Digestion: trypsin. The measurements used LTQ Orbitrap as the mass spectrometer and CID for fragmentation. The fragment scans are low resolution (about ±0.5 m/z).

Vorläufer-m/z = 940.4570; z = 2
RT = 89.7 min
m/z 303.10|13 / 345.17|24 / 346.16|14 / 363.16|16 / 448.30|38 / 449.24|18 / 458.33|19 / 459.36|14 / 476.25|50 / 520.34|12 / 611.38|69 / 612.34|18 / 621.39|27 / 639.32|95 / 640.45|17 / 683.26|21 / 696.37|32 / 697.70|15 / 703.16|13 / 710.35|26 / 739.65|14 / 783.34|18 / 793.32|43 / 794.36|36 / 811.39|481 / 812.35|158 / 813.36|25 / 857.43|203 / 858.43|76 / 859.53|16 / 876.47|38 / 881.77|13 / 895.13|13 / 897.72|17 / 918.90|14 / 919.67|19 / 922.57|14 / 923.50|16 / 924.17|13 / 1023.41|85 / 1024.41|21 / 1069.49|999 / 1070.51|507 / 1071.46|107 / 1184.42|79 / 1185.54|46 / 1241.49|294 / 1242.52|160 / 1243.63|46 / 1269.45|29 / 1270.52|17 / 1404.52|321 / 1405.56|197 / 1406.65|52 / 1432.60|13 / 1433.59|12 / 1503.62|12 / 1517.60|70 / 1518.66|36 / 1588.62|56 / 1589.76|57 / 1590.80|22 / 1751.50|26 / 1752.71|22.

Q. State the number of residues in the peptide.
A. A total of 16 residues.

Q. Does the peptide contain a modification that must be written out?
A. No modification to report.

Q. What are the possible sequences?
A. KYAIYGDPDFVYAMAR
Confidence in the match: very strong

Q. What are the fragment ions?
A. b3-H2O 345.17, b3 363.16, b4 476.25, b5 639.32, b5 13C 640.45, b6 696.37, y6 710.35, b7-H2O 793.32, b7 811.39, b7 13C 812.35, y7 857.43, y7 13C 858.43, y15²⁺ 876.47, b9 1023.41, b9 13C 1024.41, y9 1069.49, y9 13C 1070.51, y10 1184.42, y10 13C 1185.54, y11 1241.49, y11 13C 1242.52, b11 1269.45, b11 13C 1270.52, y12 1404.52, y12 13C 1405.56, b12 1432.60, b12 13C 1433.59, y13 1517.60, y13 13C 1518.66, y14 1588.62, y14 13C 1589.76

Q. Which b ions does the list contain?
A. b3, b4, b5, b6, b7, b9, b11 and b12.

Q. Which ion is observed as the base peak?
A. Assignment for m/z 1069.49: y9, i.e. the last 9 residues (PDFVYAMAR), charge 1+.

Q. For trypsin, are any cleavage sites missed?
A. 1, C-terminal to K1.